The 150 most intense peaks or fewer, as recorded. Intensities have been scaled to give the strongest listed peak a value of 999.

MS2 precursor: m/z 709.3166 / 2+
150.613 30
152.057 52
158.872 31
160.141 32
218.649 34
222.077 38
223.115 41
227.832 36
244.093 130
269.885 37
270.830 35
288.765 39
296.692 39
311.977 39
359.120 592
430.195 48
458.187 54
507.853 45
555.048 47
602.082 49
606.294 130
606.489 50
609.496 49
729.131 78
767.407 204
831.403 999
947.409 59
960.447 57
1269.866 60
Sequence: DQDVEPGAPSM(+15.99)GAK (prob. 90%)
PTMs: oxidation on M11
Theoretical neutral mass: 1416.6191 Da
Error: -0.3 ppm
Matched intensity: 71%
Taxon: Mus musculus
Neutral mass: 1416.619 Da
Order taken from the database: D1-Q2, P6-A8, P9-K14
What each peak is:
m/z 831.40: y9+
m/z 359.12: b3+
m/z 767.41: y9-CH4SO+
m/z 606.29: y6+
m/z 244.09: b2+
m/z 960.45: y10+
m/z 458.19: b4+
m/z 430.20: a4+

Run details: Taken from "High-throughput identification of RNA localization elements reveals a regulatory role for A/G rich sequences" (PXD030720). Sample: Mus musculus. The sample: material: RNA pull-down eluate from differentiated neuronal cell lysate; extract: desthiobiotinylated RNA affinity purification. Enzyme: trypsin. The peptides were measured on Q Exactive HF. Peaks come from MaxQuant's processed lists, in which most multiply charged fragments are given as 1+.